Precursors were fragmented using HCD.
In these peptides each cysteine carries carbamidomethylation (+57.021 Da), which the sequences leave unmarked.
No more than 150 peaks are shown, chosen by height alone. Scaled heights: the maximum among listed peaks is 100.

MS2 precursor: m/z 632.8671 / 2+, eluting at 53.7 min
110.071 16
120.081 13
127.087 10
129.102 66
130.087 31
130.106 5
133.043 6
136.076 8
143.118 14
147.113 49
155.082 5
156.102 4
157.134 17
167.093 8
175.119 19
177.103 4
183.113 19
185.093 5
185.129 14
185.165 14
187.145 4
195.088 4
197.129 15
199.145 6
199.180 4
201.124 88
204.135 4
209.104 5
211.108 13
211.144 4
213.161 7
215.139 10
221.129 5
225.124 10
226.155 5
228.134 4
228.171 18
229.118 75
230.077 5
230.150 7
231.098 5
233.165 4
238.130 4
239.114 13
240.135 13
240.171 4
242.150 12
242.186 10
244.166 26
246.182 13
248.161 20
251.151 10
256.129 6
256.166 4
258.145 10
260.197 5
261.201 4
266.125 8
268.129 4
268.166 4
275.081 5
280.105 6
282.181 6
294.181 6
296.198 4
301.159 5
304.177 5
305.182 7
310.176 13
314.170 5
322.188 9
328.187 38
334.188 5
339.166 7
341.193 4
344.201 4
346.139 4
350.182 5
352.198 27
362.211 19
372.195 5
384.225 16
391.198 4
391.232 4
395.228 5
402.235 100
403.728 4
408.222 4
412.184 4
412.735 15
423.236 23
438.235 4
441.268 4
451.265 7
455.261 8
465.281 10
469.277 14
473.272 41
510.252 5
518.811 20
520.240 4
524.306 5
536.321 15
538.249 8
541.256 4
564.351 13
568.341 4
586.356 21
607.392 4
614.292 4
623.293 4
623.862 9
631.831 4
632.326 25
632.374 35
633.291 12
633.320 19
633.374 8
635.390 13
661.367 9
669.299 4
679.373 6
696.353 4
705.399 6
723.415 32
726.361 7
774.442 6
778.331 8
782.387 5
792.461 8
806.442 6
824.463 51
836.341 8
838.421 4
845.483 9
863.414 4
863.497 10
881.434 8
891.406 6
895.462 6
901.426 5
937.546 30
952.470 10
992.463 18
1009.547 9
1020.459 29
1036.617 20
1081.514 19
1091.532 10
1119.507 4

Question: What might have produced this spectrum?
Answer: {"EVVITHLAPGTK": "99%"}

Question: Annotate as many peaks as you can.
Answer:
402.24 y4
201.12 a2
229.12 b2
129.10 y1-H2O
824.46 y8
147.11 y1
473.27 y5
328.19 b3
723.42 y7
130.09 y1-NH3
937.55 y9
352.20 ITH internal
423.24 THLA internal
586.36 y6
248.16 y2
518.81 y10(2+)
1036.62 y10
362.21 y7(2+)
157.13 LA-CO internal
384.23 y4-H2O
110.07 H immonium
412.74 y8(2+)
197.13 IT-H2O internal
185.13 LA internal
185.17 VI-CO internal
469.28 y9(2+)
310.18 b3-H2O
239.11 TH internal
211.11 b2-H2O
127.09 PG-CO internal
215.14 IT internal
863.50 b8
251.15 HL internal
465.28 ITHL internal
623.86 precursor-H2O(2+)
661.37 b6-H2O
322.19 HLA internal
845.48 b8-H2O
455.26 y5-H2O
792.46 b7
213.16 VI internal
230.15 y2-H2O
451.27 VITH internal
305.18 y3
282.18 LAP internal
256.13 PGT internal
199.15 VV internal
705.40 y7-H2O
679.37 b6
155.08 PG internal
130.11 y1-H2O iso1
334.19 ITH-H2O internal
524.31 b5-H2O
187.15 IT-CO internal
441.27 b4
403.73 y8-H2O(2+)
568.34 y11(2+)

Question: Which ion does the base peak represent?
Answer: The peak at m/z 402.235 is y4: the last 4 residues (PGTK), charge 1+.

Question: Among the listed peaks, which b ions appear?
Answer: b2, b3, b4, b6, b7 and b8.

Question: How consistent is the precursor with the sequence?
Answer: The computed m/z is 632.8666; the error is therefore +0.8 ppm.